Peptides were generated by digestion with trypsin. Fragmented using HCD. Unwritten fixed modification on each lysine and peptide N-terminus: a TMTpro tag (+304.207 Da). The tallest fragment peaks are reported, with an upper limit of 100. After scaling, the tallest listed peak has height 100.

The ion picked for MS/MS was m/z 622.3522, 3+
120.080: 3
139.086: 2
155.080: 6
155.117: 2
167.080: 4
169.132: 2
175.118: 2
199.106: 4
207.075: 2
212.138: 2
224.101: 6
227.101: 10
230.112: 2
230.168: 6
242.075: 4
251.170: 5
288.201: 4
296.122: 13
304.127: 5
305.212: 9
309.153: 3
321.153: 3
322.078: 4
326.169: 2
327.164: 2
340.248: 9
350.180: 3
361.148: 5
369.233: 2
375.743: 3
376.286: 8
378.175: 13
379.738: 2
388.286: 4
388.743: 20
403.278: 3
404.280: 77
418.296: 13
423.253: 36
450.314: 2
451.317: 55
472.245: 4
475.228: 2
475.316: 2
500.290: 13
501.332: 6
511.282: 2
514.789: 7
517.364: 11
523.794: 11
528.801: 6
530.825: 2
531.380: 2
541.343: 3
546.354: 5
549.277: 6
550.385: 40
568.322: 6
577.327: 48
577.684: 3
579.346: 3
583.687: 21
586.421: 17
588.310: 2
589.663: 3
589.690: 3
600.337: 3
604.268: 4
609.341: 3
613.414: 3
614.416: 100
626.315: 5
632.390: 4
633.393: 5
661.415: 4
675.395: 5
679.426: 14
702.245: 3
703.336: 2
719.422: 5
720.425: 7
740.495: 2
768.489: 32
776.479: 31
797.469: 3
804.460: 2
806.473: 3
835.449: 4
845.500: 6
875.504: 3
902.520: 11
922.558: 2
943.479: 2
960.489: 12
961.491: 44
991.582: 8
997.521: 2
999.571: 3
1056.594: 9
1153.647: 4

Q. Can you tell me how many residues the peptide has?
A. Its length is 12 residues.

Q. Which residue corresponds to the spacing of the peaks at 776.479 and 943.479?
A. Delta = 167.000; match: serine (S) with phosphorylation (residue mass 166.998).

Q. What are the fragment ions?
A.
- internal PG, 155.08
- internal PE-CO, 199.11
- internal PE, 227.10
- tag ion, 305.21
- internal PGPG, 309.15
- internal PGS(ph), 322.08
- internal PEV, 326.17
- a1, 376.29
- y4-H2O 2+, 379.74
- y4 2+, 388.74
- b1, 404.28
- y5-H3PO4 2+, 423.25
- y1, 451.32
- y5 2+, 472.25
- y7-H3PO4 2+, 500.29
- b2, 501.33
- y8-H3PO4 2+, 528.80
- y7 2+, 549.28
- y2, 550.39
- y9-H3PO4 2+, 577.33
- a3, 586.42
- precursor-H3PO4 3+, 589.69
- b3, 614.42
- y9 2+, 626.32
- y3-H2O, 661.42
- y3, 679.43
- a5, 740.50
- b5, 768.49
- y4, 776.48
- y5-H3PO4, 845.50
- y6-H3PO4, 902.52
- b7, 922.56
- y5, 943.48
- b8-H3PO4, 991.58
- y7-H3PO4, 999.57
- y8-H3PO4, 1056.59
- y9-H3PO4, 1153.65

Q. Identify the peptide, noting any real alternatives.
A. VPLPGPGS(ph)PEVK
Confidence: near certain

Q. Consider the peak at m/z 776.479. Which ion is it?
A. For m/z 776.479, the assignment is y4: the last 4 residues (PEVK), charge 1+.